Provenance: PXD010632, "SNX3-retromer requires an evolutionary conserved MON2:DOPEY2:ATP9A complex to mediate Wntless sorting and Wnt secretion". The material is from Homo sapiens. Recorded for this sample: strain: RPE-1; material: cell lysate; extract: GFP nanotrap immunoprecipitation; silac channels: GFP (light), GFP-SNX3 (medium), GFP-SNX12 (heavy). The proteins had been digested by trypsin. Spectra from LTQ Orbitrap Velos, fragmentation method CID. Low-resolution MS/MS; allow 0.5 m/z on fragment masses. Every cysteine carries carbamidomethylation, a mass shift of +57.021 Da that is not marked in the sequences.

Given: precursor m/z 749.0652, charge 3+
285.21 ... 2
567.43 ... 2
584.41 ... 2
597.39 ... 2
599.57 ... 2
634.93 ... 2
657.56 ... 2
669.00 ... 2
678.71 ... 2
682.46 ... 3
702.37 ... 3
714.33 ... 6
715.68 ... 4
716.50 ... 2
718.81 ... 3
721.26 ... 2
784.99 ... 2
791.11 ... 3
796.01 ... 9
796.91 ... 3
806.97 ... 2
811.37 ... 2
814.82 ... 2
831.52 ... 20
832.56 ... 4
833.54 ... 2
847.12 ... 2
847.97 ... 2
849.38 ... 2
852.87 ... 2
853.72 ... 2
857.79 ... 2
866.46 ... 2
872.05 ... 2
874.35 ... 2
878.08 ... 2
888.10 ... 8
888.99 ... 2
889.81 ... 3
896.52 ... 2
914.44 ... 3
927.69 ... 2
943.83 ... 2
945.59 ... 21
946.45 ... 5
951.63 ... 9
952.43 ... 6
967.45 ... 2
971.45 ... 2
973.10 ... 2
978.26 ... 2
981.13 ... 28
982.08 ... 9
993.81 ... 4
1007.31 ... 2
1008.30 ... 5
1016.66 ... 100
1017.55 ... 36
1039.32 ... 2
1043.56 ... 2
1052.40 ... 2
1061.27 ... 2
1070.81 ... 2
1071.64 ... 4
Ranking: {"NVAADIAVQLCESVANK(+8.01)LEGK(+8.01)": "secure, 99%"}
Elemental formula: C82[13C]12H161N23[15N]4O33S
Monoisotopic mass: 2244.1755 Da
Bonds covered: 6 of 20
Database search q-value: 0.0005
Species: Homo sapiens
Marked peaks: y19^2+ = 1016.66, y18^2+ = 981.13, y17^2+ = 945.59, y15^2+ = 831.52, y14^2+ = 796.01, y12^2+ = 682.46